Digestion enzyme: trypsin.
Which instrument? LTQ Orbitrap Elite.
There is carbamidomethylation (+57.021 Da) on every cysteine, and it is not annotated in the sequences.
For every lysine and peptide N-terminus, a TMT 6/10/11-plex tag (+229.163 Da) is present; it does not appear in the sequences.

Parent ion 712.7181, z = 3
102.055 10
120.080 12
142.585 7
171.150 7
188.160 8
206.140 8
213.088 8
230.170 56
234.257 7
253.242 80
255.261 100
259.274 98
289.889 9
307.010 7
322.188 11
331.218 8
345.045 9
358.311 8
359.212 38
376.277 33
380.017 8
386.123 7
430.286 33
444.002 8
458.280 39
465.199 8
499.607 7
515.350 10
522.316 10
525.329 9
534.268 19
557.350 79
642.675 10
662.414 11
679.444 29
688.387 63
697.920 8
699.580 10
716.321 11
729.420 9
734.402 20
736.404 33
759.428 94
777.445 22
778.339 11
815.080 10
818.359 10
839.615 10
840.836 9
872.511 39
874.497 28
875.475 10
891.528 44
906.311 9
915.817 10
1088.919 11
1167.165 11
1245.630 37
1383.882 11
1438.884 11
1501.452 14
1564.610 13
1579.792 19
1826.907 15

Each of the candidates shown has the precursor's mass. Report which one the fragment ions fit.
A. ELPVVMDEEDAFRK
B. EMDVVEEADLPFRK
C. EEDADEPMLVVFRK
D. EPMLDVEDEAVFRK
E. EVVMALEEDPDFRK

E

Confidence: 99%
Peak identities: 102.055 (immonium E), 120.080 (immonium F), 213.088 (internal-DP), 230.170 (tag ion), 331.218 (a1+), 359.212 (b1+), 376.277 (y1+), 430.286 (a2+), 458.280 (b2+), 515.350 (y2-NH3+), 557.350 (b3+), 662.414 (y3-NH3+), 679.444 (y3+), 688.387 (b4+), 759.428 (b5+), 777.445 (y4-NH3+), 872.511 (b6+), 874.497 (y5-NH3+), 891.528 (y5+), 1245.630 (b9+), 1579.792 (y11+)